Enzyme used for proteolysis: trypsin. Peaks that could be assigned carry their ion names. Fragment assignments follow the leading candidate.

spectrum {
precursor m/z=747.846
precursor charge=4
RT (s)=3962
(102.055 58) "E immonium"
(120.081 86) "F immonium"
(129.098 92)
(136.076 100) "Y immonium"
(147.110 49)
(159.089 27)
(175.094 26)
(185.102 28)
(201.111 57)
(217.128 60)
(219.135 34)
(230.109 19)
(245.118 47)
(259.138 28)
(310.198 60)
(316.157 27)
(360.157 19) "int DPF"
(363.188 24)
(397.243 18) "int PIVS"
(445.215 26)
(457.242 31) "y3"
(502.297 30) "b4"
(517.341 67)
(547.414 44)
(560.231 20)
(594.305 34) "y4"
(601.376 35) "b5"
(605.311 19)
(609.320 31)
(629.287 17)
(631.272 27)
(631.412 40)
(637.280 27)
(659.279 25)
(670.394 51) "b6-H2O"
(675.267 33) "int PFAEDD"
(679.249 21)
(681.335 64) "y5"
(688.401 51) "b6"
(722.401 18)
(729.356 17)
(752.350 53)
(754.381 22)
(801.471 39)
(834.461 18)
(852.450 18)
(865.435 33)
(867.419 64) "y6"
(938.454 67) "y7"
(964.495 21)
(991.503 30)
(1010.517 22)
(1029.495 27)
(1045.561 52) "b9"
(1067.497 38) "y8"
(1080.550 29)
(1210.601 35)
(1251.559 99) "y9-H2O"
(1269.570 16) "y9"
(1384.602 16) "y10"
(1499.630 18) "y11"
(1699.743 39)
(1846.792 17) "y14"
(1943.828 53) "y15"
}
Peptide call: KYPIVSIEDPFAEDDW(+15.99)EAWSHFYK - 0.90
Formula: C142H190N30O42
Monoisotopic mass: 2987.3654 Da
Backbone bonds with an ion: 14 of 23
Stretches of unproven order: K1-I4, I7-D9, F11-E13, F22-K24